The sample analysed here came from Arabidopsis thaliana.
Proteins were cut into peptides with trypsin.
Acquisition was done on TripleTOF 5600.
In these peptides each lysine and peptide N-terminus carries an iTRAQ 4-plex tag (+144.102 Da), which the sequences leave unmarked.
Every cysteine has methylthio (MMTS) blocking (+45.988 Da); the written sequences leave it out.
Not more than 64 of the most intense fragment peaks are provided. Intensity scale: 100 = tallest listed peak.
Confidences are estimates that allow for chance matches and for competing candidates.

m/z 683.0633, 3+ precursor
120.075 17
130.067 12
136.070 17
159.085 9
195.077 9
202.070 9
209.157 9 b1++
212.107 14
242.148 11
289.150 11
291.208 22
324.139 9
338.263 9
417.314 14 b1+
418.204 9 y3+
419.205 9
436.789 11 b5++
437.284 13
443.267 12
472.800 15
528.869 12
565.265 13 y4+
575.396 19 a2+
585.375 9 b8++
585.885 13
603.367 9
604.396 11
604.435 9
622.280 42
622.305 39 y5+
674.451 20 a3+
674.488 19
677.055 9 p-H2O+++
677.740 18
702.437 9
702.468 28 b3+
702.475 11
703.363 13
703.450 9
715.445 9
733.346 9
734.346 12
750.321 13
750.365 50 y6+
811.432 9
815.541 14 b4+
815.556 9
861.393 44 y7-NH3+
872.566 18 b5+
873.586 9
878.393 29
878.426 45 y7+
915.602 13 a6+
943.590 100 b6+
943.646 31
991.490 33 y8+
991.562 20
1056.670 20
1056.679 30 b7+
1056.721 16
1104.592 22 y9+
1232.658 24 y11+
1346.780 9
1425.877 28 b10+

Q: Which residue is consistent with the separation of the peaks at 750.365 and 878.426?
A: Taking the difference yields 128.061, in agreement with glutamine (Q), residue mass 128.059.

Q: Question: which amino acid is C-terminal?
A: R (arginine).

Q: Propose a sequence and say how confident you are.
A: {"KWVIGAILQQGFENR": "confident"}

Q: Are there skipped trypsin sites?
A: 1 left uncut: after K1.